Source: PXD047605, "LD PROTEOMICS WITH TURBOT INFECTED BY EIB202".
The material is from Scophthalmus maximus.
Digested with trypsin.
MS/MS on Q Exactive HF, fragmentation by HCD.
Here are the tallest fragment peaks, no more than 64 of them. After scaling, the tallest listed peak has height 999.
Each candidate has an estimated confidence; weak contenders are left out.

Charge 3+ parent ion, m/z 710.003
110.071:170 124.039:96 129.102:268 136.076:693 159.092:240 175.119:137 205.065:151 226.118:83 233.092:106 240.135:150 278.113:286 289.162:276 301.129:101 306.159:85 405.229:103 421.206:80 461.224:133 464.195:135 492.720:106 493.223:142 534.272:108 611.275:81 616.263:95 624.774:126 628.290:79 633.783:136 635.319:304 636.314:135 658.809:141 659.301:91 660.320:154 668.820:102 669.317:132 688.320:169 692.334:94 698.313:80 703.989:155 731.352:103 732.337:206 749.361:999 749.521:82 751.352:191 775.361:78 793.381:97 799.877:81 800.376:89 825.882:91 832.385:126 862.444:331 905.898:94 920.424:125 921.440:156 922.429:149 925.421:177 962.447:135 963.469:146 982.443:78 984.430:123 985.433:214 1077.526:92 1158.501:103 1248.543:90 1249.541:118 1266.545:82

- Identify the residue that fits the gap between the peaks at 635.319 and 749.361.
  The spacing comes out at 114.042. That corresponds to asparagine (N), residue mass 114.043.

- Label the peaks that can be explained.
  175.119: y1 +R
306.159: y2 +M
405.229: y3 +V
534.272: y4 +E
635.319: y5 +T
749.361: y6 +N
862.444: y7 +I
1077.526: y9 +NT
421.206: b3 +EKY
793.381: b7
922.429: b8 +E
1266.545: b11 +ENT
633.783: b11++
731.352: y6-H2O
732.337: y6-NH3
659.301: y11-H2O++
240.135: b2-H2O
775.361: b7-H2O
1248.543: b11-H2O
1249.541: b11-NH3
624.774: b11-H2O++
703.989: prec-H2O+++
136.076: imm(Y)

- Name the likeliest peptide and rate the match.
  EKYEGSVEENTINTEVMR
Certainty: 99%

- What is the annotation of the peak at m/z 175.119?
  The peak at m/z 175.119 comes from y1, that is, the last residue (R), charge 1+.